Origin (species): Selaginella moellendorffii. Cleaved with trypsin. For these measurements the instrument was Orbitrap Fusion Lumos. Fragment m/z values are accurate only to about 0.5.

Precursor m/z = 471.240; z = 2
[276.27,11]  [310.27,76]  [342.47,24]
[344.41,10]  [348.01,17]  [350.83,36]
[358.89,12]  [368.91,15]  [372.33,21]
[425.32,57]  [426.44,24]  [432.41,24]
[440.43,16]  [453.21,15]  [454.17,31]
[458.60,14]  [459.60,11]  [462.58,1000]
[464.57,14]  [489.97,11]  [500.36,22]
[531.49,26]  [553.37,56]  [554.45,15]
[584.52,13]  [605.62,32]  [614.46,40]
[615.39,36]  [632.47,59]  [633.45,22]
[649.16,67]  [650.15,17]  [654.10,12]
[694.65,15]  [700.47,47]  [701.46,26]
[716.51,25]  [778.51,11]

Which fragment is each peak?
  310.27 y2
  425.32 y3
  553.37 y4
  700.47 y5
  350.83 y5^2
  632.47 b5
  372.33 b3-17
  500.36 b4-17
  614.46 b5-18
  462.58 parent-18^2
  554.45 y4 13C
  633.45 b5 13C
  701.46 y5 13C

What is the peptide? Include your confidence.
1. QLFQDYK (prob. 98%)

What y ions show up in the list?
y2, y3, y4 and y5.

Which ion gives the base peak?
The peak at m/z 462.58 comes from parent-18^2, that is, the whole peptide after loss of water.

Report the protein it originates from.
glutamate-1-semialdehyde 2,1-aminomutase (SELMODRAFT_183248, D8SW39), residues 240 to 246 (not unique: other genes encoding it, 1).

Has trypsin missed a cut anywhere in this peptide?
No, none.